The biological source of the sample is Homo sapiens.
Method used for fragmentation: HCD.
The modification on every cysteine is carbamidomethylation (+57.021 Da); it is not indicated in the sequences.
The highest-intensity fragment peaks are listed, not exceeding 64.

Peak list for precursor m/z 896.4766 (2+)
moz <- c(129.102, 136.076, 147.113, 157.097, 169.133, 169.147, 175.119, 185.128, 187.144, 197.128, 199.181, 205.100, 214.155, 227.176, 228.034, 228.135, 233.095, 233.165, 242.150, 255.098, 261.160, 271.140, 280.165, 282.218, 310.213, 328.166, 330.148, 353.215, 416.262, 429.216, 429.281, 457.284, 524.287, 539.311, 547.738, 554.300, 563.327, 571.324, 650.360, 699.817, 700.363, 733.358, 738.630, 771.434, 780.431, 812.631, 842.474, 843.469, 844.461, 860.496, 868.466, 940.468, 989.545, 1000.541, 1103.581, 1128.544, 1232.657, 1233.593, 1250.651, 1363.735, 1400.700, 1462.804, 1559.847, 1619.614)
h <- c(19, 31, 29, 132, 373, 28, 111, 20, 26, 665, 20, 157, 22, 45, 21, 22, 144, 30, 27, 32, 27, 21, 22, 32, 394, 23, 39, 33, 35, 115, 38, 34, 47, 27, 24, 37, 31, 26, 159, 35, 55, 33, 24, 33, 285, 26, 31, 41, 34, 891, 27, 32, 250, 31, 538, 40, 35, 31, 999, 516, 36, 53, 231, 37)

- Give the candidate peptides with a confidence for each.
  TMPVIFNEPLSFLQR
How sure: confident, 99%
Also possible: none

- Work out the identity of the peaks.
  169.133 (int PV-28) | 175.119 (y1) | 197.128 (int PV) | 205.100 (a2) | 214.155 (int LQ-28) | 233.095 (b2) | 233.165 (int IF-28) | 242.150 (int LQ) | 261.160 (int IF) | 310.213 (int PVI) | 328.166 (int MPV) | 330.148 (b3) | 416.262 (y3) | 429.216 (b4) | 524.287 (b5-18) | 563.327 (y4) | 571.324 (int PVIFN) | 650.360 (y5) | 700.363 (int PVIFNE) | 771.434 (y13-18^2) | 780.431 (y13^2) | 843.469 (y7-17) | 860.496 (y7) | 989.545 (y8) | 1103.581 (y9) | 1250.651 (y10) | 1363.735 (y11) | 1462.804 (y12) | 1559.847 (y13)

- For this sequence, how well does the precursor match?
  m/z (calc) = 896.4767; error = -0.2 ppm.

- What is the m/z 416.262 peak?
  The peak at m/z 416.262 is assigned to y3, which represents the last 3 residues (LQR), charge 1+.

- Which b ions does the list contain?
  b2, b3 and b4.